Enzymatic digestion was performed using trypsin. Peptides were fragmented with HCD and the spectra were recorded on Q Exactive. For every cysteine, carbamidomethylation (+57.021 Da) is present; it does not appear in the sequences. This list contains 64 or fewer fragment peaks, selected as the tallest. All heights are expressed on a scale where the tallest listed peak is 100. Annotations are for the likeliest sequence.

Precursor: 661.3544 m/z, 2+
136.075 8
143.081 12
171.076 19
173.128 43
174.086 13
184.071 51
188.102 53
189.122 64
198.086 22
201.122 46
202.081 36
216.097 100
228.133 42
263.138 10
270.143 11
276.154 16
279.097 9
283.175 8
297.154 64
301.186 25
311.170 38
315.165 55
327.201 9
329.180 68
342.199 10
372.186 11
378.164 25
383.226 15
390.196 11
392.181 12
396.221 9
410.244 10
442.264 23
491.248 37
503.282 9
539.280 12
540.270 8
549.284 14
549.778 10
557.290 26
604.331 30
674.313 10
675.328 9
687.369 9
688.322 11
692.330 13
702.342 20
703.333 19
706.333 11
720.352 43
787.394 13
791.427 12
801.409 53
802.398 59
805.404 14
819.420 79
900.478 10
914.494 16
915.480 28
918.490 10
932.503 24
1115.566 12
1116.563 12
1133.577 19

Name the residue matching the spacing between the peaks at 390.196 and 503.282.
gap=113.086; residue=leucine or isoleucine (L/I); residue mass=113.084

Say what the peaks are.
y2 +LG 189.122, y3 +S 276.154, y4 +N 390.196, y5 +I 503.282, b2 +NT 216.097, b3 +L 329.180, b4 +L 442.264, b5 +D 557.290, b6 +Y 720.352, b7 +V 819.420, b8 +I 932.503, b10 +NS 1133.577, y4-H2O 372.186, b2-H2O 198.086, b3-H2O 311.170, b5-H2O 539.280, b6-H2O 702.342, b6-NH3 703.333, b7-H2O 801.409, b7-NH3 802.398, b8-H2O 914.494, b8-NH3 915.480, b10-H2O 1115.566, a2 188.102, a3 301.186, a7 791.427, int. SL-CO 173.128, int. NS-CO 174.086, int. NS-H2O 184.071, int. SL 201.122, int. NS 202.081, int. IN 228.133, int. YV 263.138, int. DY 279.097, int. INS-H2O 297.154, int. INS 315.165, int. VIN 327.201, int. LLD 342.199, int. DYV 378.164, int. LDY 392.181, int. LDYV 491.248, immonium Y 136.075, b10-H2O M+1 1116.563

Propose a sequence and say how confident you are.
NTLLDYVINSLG (0.99)

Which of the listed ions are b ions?
b2, b3, b4, b5, b6, b7, b8 and b10.

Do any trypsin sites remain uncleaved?
Count: 0.